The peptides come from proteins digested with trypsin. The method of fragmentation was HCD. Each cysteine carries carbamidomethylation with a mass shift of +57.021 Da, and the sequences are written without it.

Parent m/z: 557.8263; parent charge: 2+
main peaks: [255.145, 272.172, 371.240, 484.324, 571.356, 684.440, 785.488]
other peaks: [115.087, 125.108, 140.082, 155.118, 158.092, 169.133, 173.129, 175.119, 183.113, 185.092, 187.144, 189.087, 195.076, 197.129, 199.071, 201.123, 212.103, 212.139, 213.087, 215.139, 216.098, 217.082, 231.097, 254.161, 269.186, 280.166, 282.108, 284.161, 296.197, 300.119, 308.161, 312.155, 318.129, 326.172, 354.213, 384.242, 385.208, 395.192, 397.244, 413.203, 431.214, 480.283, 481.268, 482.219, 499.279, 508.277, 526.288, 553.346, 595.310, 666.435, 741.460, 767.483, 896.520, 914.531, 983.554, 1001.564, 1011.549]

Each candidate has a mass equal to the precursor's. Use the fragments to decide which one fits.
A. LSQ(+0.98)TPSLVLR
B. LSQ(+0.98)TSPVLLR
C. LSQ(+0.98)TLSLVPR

Candidate C.

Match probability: 99%
Assignments: 571.356 y5, 272.172 y2, 684.440 y6, 785.488 y7, 484.324 y4, 371.240 y3, 255.145 y2-NH3, 173.129 a2, 201.123 b2, 175.119 y1, 300.119 internal SQ(+0.98)T-H2O, 914.531 y8, 183.113 b2-H2O, 1001.564 y9, 413.203 b4-H2O, 318.129 internal SQ(+0.98)T, 213.087 internal Q(+0.98)T-H2O, 312.155 b3-H2O, 199.071 internal SQ(+0.98)-H2O, 896.520 y8-H2O, 217.082 internal SQ(+0.98), 187.144 internal TL-CO, 983.554 y9-H2O, 215.139 internal TL, 197.129 internal VP, 397.244 internal SLVP, 189.087 internal SQ(+0.98)-CO, 431.214 b4, 384.242 y7-H2O++, 231.097 internal Q(+0.98)T, 354.213 y3-NH3, 158.092 y1-NH3, 254.161 y2-H2O, 767.483 y7-H2O, 553.346 y5-H2O, 526.288 b5-H2O, 666.435 y6-H2O, 169.133 internal VP-CO